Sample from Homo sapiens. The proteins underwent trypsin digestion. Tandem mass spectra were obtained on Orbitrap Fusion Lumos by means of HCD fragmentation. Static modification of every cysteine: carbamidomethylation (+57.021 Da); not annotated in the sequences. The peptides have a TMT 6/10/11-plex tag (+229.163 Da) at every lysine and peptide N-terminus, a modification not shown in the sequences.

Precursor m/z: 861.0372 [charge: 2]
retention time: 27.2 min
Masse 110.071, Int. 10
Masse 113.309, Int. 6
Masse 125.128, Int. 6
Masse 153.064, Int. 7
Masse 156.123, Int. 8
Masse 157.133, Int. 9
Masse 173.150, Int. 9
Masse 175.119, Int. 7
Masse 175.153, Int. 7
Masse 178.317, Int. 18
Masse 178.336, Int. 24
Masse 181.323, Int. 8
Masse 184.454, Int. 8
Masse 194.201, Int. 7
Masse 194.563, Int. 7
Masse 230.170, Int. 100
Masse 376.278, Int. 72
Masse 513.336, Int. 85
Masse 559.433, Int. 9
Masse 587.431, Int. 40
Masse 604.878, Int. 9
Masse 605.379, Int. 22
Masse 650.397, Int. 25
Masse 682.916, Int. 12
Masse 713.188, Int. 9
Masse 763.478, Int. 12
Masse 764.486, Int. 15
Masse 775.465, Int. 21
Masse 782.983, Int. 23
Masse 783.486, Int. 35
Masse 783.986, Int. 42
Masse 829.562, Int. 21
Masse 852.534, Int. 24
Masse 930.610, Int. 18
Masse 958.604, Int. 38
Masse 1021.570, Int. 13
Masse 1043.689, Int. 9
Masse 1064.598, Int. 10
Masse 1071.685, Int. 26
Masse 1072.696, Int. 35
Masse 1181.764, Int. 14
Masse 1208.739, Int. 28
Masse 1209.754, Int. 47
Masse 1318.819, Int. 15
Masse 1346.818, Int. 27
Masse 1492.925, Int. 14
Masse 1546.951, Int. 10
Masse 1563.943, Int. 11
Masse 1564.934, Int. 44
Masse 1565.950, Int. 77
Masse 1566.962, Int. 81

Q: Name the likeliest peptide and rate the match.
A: KLEELHHK
ID confidence: very high, 99%
Other contenders: none close

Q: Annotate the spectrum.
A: {"H immonium": 110.071, "intact tag": 230.170, "y1": 376.278, "y2": 513.336, "a1": 559.433, "b1": 587.431, "b6²⁺": 604.878, "y3": 650.397, "y4": 763.478, "b3": 829.562, "precursor-NH3²⁺": 852.534, "a4": 930.610, "b4": 958.604, "y6": 1021.570, "a5": 1043.689, "b5": 1071.685, "b6": 1208.739}